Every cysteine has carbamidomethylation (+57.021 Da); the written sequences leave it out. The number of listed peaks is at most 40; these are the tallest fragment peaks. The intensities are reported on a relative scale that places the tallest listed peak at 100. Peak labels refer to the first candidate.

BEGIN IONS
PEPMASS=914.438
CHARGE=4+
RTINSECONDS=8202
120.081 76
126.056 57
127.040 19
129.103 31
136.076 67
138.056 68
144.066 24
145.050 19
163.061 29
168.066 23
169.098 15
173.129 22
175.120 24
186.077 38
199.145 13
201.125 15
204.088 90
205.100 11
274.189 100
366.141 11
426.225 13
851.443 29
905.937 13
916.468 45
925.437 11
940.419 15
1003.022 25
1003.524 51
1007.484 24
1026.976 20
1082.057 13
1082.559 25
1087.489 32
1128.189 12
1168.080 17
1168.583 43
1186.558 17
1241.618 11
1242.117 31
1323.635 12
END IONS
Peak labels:
- y1 +R, 175.120
- y2 +V, 274.189
- y7, 851.443
- y7++, 426.225
- y18++, 1003.022
- y20++ +SA, 1082.057
- y22++ +GD, 1168.080
- y23++ +F, 1241.618
- b2 +FG, 205.100
- immonium F, 120.081
- immonium Y, 136.076
- y18++ iso1, 1003.524
- y20++ iso1, 1082.559
- y22++ iso1, 1168.583
- y23++ iso1, 1242.117
Proposed sequence: FGGSSSISSAEYFGDSAPQRPPSFSVSAPHLDDVR [90%]
Mods: none | Monoisotopic mass: 3653.7023 Da | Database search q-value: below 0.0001 | Protein match: Arf-GAP domain-containing protein (101746692, A0A8R1WJT7) | Neutral mass: 3653.723 Da

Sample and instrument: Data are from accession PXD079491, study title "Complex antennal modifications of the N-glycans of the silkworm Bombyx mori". The sample under study is from Bombyx mori. Conditions of this sample: extract: HILIC glycopeptide enrichment, trypsin in-solution digest. The peptides result from digestion with trypsin. Mass spectrometer Q Exactive HF, fragmentation HCD.